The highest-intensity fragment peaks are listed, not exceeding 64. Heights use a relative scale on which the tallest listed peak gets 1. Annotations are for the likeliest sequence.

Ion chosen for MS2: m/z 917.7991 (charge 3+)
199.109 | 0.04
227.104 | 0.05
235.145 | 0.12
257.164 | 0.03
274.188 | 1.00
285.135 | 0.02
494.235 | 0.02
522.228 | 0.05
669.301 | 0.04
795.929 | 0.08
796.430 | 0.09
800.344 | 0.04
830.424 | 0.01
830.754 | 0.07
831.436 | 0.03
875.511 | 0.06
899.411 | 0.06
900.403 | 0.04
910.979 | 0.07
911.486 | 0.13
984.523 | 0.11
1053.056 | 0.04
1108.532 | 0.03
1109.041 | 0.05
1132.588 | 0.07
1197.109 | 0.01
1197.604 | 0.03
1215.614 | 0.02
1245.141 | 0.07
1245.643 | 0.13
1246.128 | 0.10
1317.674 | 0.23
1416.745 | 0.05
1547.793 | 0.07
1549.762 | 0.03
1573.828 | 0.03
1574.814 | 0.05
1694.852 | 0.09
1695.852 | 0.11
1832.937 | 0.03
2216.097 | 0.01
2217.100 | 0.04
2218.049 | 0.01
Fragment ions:
274.19: y2
875.51: y7
795.93: y12^2
910.98: y14^2
984.52: y15^2
1053.06: y16^2
1245.14: y20^2
830.42: y20^3
257.16: y2-NH3
1573.83: y12-NH3
1317.67: y21-H2O^2
235.15: a2
199.11: internal-PE-CO
227.10: internal-PE
285.14: internal-HF
796.43: y12^2 isotope
911.49: y14^2 isotope
1245.64: y20^2 isotope
Rank 1: VYPEGTHFMVPWFERPIIYDVR (90%)
Modifications: none
Formula: C132H187N31O32S
Cleavages seen: 7 of 21

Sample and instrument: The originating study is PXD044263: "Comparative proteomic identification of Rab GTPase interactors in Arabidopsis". Material from Arabidopsis thaliana was analysed. Sample conditions: strain: Col-0; material: roots; treatment: naphthyl acetic acid; dose: 5 µM; time: 3 days after treatment (17 days growth); medium: 0.3x Murashige and Skoog, 1% sucrose, liquid; extract: anti-GFP co-immunoprecipitation of crosslinked microsomes. Digestion was done with trypsin. Data were collected on Q Exactive.